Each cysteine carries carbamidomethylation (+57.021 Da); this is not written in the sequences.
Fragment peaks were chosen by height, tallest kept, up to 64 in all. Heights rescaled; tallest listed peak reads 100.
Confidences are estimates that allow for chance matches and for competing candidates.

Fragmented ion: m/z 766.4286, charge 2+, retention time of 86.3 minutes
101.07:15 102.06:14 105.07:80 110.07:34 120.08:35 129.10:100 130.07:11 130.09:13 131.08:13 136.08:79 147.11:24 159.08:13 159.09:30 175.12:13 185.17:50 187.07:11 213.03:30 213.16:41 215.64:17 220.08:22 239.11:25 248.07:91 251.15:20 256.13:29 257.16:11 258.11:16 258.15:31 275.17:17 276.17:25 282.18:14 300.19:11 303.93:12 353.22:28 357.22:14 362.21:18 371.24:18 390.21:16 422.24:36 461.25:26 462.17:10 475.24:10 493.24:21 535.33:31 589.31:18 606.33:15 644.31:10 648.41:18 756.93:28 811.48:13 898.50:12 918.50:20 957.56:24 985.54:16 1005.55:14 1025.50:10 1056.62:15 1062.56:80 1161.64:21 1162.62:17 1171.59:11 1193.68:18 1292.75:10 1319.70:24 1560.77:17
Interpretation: VLSAVGSAQLLMSQK
ID confidence: confident, 99%
Elemental formula: C66H118N18O21S; Mass error: -0.9 ppm; Source protein: Disks large-associated protein 4 (Dlgap4, B1AZP2); Residues: 842-856; Neutral mass: 1530.843 Da
Peak identities:
129.10 y1-H2O
1062.56 y10
185.17 a2
213.16 b2
258.15 y2-NH3
353.22 b4-H2O
147.11 y1
1319.70 y13
1161.64 y11
493.24 y4
918.50 y8
371.24 b4
362.21 y3
589.31 y5-NH3
275.17 y2
101.07 imm. Q
606.33 y5
1005.55 y9
282.18 b3-H2O
130.09 y1-NH3
300.19 b3
257.16 y2-H2O

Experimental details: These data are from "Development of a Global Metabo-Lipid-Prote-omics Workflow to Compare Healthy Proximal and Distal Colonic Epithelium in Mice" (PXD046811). The specimen is from Mus musculus. The enzyme used for digestion was trypsin. Instrument: Q Exactive HF-X (fragmentation by HCD).